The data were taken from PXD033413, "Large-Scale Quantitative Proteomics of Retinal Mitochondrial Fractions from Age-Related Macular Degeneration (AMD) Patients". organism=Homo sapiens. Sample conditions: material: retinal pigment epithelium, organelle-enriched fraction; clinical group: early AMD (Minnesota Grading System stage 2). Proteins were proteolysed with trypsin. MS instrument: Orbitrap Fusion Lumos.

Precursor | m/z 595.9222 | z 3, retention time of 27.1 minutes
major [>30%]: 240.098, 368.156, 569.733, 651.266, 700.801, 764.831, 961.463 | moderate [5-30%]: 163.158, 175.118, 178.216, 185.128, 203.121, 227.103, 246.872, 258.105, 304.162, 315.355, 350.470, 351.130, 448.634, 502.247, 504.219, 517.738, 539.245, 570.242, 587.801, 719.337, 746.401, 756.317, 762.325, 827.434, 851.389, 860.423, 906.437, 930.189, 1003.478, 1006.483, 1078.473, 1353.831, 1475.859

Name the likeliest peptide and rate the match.
* EQQVYC[Carbamidomethyl]EEMREER	high

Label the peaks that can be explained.
175.118 = y(1) | 240.098 = b(2)-H2O | 258.105 = b(2) | 304.162 = y(2) | 368.156 = b(3)-H2O | 569.733 = y(8)^2+ | 651.266 = y(9)^2+ | 700.801 = y(10)^2+ | 756.317 = y(11)-NH3^2+ | 764.831 = y(11)^2+